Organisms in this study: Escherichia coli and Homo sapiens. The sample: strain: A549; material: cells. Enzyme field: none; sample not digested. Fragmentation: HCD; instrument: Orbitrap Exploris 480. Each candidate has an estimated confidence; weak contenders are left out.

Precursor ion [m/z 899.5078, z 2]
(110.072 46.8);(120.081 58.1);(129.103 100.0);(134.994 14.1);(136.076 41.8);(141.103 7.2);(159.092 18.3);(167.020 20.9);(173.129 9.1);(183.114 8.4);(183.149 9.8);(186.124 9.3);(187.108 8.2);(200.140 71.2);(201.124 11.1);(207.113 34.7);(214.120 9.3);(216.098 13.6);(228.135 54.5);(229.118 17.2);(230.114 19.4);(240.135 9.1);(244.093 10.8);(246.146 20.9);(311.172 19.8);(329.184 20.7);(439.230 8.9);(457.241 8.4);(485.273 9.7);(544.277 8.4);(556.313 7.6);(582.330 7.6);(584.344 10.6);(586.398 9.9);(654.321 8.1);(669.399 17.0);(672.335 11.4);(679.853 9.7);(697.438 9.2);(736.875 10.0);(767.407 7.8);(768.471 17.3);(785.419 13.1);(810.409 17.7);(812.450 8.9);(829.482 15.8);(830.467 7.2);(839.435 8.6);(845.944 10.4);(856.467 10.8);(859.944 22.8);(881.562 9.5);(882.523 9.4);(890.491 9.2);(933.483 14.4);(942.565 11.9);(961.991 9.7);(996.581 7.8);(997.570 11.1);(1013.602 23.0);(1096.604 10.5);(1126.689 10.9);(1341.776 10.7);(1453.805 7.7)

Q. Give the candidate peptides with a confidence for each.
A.
  NLTQSQIALNEKLVNL (prob. 0.99)

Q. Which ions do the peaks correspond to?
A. a2 = 200.140; b2 = 228.135; y9 = 1013.602; y2 = 246.146; b3 = 329.184; b3-H2O = 311.172; y2-NH3 = 229.118; y7 = 829.482; b7 = 785.419; y8 = 942.565; b6 = 672.335; y10 = 1126.689; y12 = 1341.776; y5 = 586.398; int LNEK = 485.273; b4-H2O = 439.230; y7-NH3 = 812.450; b8-NH3 = 839.435; b5 = 544.277; b4 = 457.241; b6-H2O = 654.321; y9-NH3 = 996.581; b7-H2O = 767.407; b13 = 1453.805

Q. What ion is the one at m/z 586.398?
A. The peak at m/z 586.398 is the ion y5, which here means the last 5 residues (KLVNL), charge 1+.